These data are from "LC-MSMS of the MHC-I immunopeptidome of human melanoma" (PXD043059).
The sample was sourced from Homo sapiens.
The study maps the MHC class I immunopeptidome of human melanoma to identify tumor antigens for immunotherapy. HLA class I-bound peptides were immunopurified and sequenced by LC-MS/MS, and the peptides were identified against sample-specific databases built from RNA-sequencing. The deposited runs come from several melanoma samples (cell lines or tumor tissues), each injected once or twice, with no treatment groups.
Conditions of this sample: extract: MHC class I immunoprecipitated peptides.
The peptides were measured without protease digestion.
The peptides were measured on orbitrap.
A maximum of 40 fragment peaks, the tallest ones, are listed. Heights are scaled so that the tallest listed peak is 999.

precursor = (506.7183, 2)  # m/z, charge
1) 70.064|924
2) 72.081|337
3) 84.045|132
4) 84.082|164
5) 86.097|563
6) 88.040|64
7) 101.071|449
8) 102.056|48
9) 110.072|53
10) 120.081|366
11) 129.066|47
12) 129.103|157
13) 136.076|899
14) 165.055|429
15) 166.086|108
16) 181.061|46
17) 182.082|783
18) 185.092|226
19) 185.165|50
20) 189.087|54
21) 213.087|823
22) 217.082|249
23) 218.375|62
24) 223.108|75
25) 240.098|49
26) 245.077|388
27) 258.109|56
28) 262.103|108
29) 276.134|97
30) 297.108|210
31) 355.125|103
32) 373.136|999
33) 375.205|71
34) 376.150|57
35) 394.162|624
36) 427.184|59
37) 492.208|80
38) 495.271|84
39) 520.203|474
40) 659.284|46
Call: DEQFVPDY
Probability: 99%
Modifications: none
Chemical formula: C46H61N9O17
Mass error: +3.5 ppm
Intensity explained: 80%
Source protein: ETS translocation variant 1 (ETV1, P50549)
Precursor neutral mass: 1011.422 Da
Peak assignments:
m/z 373.136: b3
m/z 70.064: immonium P
m/z 136.076: immonium Y
m/z 213.087: internal PD
m/z 182.082: y1
m/z 394.162: y3
m/z 520.203: b4
m/z 101.071: immonium Q
m/z 245.077: b2
m/z 120.081: immonium F
m/z 72.081: immonium V
m/z 217.082: a2
m/z 185.092: internal PD-CO
m/z 297.108: y2
m/z 84.045: immonium E-H2O
m/z 355.125: b3-H2O
m/z 276.134: internal QF
m/z 492.208: a4
m/z 375.205: internal QFV
m/z 88.040: a1
m/z 376.150: y3-H2O
m/z 258.109: internal EQ
m/z 240.098: internal EQ-H2O
m/z 102.056: immonium E